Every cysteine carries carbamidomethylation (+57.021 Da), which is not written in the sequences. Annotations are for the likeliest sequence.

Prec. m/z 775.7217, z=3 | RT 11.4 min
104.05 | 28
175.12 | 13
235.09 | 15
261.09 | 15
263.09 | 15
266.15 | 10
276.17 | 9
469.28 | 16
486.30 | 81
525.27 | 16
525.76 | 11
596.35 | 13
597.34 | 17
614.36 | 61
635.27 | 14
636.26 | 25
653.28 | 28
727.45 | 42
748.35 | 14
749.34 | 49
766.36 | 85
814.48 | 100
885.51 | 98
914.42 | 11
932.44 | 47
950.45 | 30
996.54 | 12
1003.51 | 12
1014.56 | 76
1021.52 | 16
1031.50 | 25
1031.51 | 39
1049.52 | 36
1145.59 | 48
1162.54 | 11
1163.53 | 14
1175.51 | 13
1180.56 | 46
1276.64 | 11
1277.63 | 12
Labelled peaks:
m/z 175.12: y1
m/z 276.17: y2
m/z 486.30: y4
m/z 614.36: y5
m/z 727.45: y6
m/z 814.48: y7
m/z 885.51: y8
m/z 1014.56: y9
m/z 1145.59: y10
m/z 1276.64: y11
m/z 653.28: b5
m/z 766.36: b6
m/z 950.45: b8
m/z 1049.52: b9
m/z 1180.56: b10
m/z 469.28: y4-NH3
m/z 596.35: y5-H2O
m/z 597.34: y5-NH3
m/z 635.27: b5-H2O
m/z 636.26: b5-NH3
m/z 748.35: b6-H2O
m/z 749.34: b6-NH3
m/z 932.44: b8-H2O
m/z 1031.51: b9-H2O
m/z 1162.54: b10-H2O
m/z 1163.53: b10-NH3
m/z 1021.52: a9
m/z 235.09: internal MM-CO
m/z 261.09: internal ME
m/z 263.09: internal MM
m/z 104.05: imm(M)
Proposed sequence: QCVHQIPSVMMEASIQPITR (prob. 99%)
PTMs: only the fixed ones | Theoretical neutral mass: 2324.1439 Da | Error: -0.3 ppm | Explained intensity: 90% | Bond coverage: 13 of 19 | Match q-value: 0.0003 | Stretches of unproven order: Q1-Q5, P7-S8, P17-I18

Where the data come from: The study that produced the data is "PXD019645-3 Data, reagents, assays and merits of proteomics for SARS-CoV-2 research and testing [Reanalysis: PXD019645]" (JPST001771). The sample: material: cells. Enzyme used for proteolysis: trypsin. The data come from Orbitrap Fusion Lumos.